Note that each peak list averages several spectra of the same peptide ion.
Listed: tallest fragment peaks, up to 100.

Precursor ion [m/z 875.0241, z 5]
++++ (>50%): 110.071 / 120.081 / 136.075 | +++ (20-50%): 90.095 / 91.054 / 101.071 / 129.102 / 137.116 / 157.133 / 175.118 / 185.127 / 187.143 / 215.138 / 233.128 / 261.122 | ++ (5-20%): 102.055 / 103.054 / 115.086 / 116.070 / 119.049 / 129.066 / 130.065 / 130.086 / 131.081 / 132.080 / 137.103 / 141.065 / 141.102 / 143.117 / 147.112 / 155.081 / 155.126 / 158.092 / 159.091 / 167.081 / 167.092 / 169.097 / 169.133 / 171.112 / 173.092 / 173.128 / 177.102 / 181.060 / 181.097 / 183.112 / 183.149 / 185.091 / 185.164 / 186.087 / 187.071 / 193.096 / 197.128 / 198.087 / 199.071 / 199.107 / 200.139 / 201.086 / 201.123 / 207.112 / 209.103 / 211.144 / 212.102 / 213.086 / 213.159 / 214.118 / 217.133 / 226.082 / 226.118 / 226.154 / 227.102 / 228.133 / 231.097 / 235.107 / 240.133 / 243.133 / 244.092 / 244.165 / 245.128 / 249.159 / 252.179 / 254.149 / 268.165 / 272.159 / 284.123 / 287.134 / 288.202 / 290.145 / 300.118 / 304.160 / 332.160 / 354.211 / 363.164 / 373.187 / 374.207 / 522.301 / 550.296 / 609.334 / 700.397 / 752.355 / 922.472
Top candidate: ALSQFMLDLHTEQHGYSEN(+0.98)YVPYLVNQDTLYGTGQLPK (speculative); or ALSQFMLDLHTEQHGYSENYVPYLVN(+0.98)QDTLYGTGQLPK (speculative)
Labelled peaks for the leading candidate:
Q immonium	101.071
E immonium	102.055
H immonium	110.071
F immonium	120.081
y1-H2O	129.102
y1-NH3	130.086
Y immonium	136.075
y1	147.112
a2	157.133
b2	185.127
y2-H2O	226.154
y2	244.165
b3-H2O	254.149
b3	272.159
int TGQ	287.134
int SQF	363.164
int PYL	374.207
y7	700.397

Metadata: organism=Escherichia coli. Peptide fragmentation: HCD.